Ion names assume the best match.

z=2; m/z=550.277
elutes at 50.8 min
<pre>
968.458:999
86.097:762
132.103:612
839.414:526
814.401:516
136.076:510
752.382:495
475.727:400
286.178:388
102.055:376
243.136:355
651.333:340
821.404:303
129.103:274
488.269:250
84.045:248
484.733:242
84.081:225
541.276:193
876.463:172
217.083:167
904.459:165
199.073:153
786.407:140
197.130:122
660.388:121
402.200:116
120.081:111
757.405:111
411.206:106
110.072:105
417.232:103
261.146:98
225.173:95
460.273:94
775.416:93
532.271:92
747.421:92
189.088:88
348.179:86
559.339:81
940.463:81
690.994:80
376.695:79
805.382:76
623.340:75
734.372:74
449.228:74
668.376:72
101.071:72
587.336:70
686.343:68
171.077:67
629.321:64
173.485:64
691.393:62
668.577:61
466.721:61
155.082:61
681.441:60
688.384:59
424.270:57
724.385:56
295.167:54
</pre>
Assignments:
y1+ +L 132.103
y2+ +E 261.146
y3+ +S 348.179
y4+ +T 449.228
b3+ +RLM[+15.9949] 417.232
b4+ +A 488.269
b5+ +Y 651.333
b6+ +T 752.382
b6++ 376.695
b7+ +S 839.414
b8+ +E 968.458
b8++ 484.733
y2-H2O+ 243.136
b4-CH4SO+ 424.270
b5-CH4SO+ 587.336
b6-CH4SO+ 688.384
b6-H2O+ 734.372
b7-CH4SO+ 775.416
b7-H2O+ 821.404
b7-H2O++ 411.206
b8-CH4SO+ 904.459
b8-H2O++ 475.727
a4+ 460.273
a5+ 623.340
a6+ 724.385
a8+ 940.463
parent-H2O++ 541.276
int(TS-H2O) 171.077
int(TS) 189.088
int(SE-H2O) 199.073
int(SE) 217.083
E-H2O immonium 84.045
L/I immonium 86.097
E immonium 102.055
Y immonium 136.076
Peptide call: RLM[+15.9949]AYTSEL
Estimated confidence: 99%
Alternatives: -
Elemental formula: C47H78N12O16S; Bonds covered: 6 of 8; Protein match: Rhotekin-2 (RTKN2, Q8IZC4); Location: 64-72; Organism: Homo sapiens; Precursor neutral mass: 1098.539 Da

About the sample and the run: The analysed material came from Homo sapiens. Experimental condition: run type: fraction series; strain: SK-N-MC expressing HLA-A*02:01; material: cells; health: Ewing sarcoma; treatment: interferon gamma; dose: 100 IU/mL; time: 24 h; extract: HLA class I peptides (bb7.2 immunoprecipitation); fraction: 1. Was there a digestion step? No, the peptides were measured without protease treatment. Precursors were fragmented using HCD; instrument: Orbitrap Fusion.